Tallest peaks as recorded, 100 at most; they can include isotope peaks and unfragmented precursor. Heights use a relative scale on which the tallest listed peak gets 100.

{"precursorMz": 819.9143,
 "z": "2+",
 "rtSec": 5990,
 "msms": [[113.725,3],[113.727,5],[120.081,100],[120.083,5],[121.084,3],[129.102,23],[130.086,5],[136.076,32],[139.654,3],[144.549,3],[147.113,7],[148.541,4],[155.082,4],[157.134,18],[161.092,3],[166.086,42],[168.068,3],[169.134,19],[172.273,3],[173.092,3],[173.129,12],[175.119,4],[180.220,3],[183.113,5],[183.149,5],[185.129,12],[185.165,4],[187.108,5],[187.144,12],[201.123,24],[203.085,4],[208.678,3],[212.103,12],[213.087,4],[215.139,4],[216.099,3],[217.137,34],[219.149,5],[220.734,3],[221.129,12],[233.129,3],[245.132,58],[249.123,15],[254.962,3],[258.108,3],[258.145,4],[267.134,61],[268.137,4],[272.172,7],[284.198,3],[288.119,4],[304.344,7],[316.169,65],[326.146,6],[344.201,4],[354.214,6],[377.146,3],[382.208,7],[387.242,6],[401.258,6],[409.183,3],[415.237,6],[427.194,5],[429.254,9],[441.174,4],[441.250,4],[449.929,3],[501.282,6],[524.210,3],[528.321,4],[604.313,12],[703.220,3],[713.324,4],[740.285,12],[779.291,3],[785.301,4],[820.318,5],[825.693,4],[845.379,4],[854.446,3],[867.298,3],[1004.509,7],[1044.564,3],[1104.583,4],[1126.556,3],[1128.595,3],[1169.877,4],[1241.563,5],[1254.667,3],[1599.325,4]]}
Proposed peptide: IMAIVDPNNTGFVTF (confidence 99%)
Chemical formula: C75H115N17O22S | Calculated mass: 1637.8123 Da | Precursor error: +1.0 ppm | Explained intensity: 60% | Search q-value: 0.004 | Peptide ends: one end was not made by the enzyme | Residues whose order the peaks leave open: I1-M2, D6-N8, N9-G11, F12-V13
What each peak is: 166.09 (y1) | 267.13 (y2) | 245.13 (b2) | 316.17 (b3) | 429.25 (b4) | 528.32 (b5) | 854.45 (b8) | 1126.56 (b11) | 249.12 (y2-H2O) | 217.14 (a2) | 401.26 (a4) | 157.13 (int AI-CO) | 173.13 (int VT-CO) | 183.11 (int VT-H2O) | 185.13 (int AI) | 201.12 (int VT) | 203.09 (int MA) | 212.10 (int PN) | 213.09 (int DP) | 216.10 (int NT) | 284.20 (int AIV) | 326.15 (int PNN) | 415.24 (int MAIV) | 427.19 (int PNNT) | 441.17 (int DPNN) | 120.08 (F immonium) | 121.08 (F immonium iso1) | 268.14 (y2 iso1)

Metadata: The digestion used trypsin. Tandem mass spectra were obtained on Q Exactive.